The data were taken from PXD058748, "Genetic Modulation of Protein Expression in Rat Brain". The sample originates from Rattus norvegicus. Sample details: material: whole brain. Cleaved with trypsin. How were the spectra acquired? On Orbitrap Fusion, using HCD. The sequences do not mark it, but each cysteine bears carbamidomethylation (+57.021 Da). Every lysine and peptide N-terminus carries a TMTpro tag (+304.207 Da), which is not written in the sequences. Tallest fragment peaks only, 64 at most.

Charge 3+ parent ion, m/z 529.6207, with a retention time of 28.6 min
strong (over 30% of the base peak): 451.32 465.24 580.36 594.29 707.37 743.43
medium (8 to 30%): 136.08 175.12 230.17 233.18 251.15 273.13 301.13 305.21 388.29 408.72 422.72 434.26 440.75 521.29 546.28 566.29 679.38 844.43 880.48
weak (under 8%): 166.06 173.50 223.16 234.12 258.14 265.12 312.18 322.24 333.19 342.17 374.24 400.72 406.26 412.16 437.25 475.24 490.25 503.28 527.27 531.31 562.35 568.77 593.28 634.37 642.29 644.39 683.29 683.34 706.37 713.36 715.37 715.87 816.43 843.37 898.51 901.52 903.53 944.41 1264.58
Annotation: 451.32 [y1+] | 580.36 [y2+] | 743.43 [y3+] | 880.48 [y4+] | 440.75 [y4++] | 465.24 [b1+] | 594.29 [b2+] | 707.37 [b3+] | 844.43 [b4+] | 422.72 [b4++] | 568.77 [b6++] | 562.35 [y2-H2O+] | 437.25 [a1+] | 566.29 [a2+] | 679.38 [a3+] | 816.43 [a4+] | 223.16 [internal-LH-CO] | 251.15 [internal-LH] | 273.13 [internal-HY-CO] | 301.13 [internal-HY] | 136.08 [imm(Y)] | 305.21 [whole tag]
Peptide matches: {"CELHYEK": "firm, 99%"}
Mods: only the fixed ones | Formula: C58[13C]14H113N13[15N]4O20S | Precursor error: -1.1 ppm | Share of listed intensity explained: 69% | Bond coverage: 6 of 6 | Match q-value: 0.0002 | Source protein: Haptoglobin (Hp, P06866) | Observed mass: 1585.840 Da | Residues the ladder does not order: none